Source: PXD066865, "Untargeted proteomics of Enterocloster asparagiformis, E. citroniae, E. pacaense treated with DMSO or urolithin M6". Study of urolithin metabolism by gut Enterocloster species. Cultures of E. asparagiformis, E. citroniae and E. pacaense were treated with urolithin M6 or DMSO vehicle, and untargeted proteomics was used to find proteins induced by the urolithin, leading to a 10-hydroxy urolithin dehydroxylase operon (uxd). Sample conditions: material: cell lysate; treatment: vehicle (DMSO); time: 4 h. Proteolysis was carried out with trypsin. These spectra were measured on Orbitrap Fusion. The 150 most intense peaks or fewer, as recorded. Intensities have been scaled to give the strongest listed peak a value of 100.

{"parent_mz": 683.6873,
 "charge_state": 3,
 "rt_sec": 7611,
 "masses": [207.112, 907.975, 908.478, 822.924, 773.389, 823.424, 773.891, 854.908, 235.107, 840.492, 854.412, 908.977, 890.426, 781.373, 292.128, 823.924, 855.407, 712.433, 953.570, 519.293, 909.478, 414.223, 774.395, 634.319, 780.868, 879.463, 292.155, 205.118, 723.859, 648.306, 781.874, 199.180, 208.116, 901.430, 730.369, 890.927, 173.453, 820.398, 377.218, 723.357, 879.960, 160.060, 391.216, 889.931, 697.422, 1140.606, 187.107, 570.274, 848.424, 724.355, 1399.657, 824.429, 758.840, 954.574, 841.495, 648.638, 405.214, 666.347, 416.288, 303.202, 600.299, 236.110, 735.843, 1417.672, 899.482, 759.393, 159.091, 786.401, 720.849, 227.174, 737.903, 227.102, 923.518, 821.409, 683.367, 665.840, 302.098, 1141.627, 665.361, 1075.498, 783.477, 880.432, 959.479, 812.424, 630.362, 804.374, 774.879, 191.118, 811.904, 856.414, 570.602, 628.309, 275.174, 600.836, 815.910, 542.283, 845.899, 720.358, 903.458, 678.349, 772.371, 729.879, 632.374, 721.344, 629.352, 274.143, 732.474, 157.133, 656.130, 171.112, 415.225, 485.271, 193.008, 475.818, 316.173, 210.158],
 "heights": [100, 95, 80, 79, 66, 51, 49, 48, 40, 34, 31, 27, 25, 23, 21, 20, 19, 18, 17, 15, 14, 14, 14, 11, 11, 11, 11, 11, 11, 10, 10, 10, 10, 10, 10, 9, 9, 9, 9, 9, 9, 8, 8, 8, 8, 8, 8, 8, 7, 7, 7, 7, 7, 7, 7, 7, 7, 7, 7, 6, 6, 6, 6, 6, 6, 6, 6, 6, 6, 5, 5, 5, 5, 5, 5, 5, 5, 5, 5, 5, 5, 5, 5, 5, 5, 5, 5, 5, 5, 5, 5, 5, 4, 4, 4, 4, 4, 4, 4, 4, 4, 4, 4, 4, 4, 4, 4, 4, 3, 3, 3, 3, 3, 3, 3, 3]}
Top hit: SFGLVSEELERAGEEIGVK
Certainty: 0.99
Modified residues: none; Molecular formula: C89H145N23O32; Monoisotopic mass: 2048.0426 Da; Precursor mass error: -1.2 ppm; Bond coverage: 9 of 18; Protein: UPF0237 protein ABID13_004957 (ABID13_004957, A0A3E2VI01); Protein positions: 57-75
Fragment ions: 171.112 internal-GL | 187.107 internal-VS | 207.112 a2 | 208.116 a2 iso1 | 235.107 b2 | 236.110 b2 iso1 | 292.128 b3 | 303.202 y3 | 377.218 a4 | 405.214 b4 | 416.288 y4 | 600.836 y11^2 | 665.361 y12^2 | 720.358 b7 | 729.879 y13^2 | 773.389 y14^2 | 773.891 y14^2 iso1 | 774.395 y14^2 iso2 | 822.924 y15^2 | 823.424 y15^2 iso1 | 823.924 y15^2 iso2 | 824.429 y15^2 iso3 | 879.463 y16^2 | 879.960 y16^2 iso1 | 899.482 y17-17^2 | 907.975 y17^2 | 908.478 y17^2 iso1 | 908.977 y17^2 iso2 | 909.478 y17^2 iso3